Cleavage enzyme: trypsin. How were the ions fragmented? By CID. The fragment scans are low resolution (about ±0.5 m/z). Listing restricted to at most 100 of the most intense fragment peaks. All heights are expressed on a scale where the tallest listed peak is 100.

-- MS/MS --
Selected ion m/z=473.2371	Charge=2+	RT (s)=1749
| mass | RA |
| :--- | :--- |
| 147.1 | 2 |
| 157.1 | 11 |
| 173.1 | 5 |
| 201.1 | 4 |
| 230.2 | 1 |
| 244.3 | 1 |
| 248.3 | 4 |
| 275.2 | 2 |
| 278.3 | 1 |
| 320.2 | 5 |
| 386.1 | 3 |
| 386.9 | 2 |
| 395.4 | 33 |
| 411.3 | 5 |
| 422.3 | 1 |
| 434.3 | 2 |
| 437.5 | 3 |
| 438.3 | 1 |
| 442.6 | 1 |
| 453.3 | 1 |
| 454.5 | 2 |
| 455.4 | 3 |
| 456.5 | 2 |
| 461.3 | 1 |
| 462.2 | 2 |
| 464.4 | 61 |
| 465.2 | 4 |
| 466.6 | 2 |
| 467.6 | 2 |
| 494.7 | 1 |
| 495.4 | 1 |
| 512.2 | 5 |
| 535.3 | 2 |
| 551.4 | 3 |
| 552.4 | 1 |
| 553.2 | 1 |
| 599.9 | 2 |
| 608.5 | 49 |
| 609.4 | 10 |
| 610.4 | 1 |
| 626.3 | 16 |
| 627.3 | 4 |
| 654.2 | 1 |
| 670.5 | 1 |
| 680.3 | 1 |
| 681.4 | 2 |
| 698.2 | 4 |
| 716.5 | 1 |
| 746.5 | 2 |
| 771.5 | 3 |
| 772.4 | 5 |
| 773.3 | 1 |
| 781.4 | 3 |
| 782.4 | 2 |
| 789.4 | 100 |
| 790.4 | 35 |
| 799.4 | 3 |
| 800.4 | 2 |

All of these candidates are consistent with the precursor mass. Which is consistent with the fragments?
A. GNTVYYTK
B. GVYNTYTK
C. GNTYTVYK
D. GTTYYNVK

GVYNTYTK, candidate B. Compare the matched b and y ions: 6 for A, 13 for B, 2 for C and 2 for D.

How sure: 99%
Assigned peaks: {"789.4": "y6", "464.4": "precursor-18(2+)", "790.4": "y6 13C", "395.4": "y6(2+)", "626.3": "y5", "157.1": "b2", "772.4": "y6-17", "320.2": "b3", "411.3": "y3", "512.2": "y4", "248.3": "y2", "627.3": "y5 13C", "698.2": "b6", "799.4": "b7", "781.4": "b7-18", "147.1": "y1", "434.3": "b4", "773.3": "y6-17 13C"}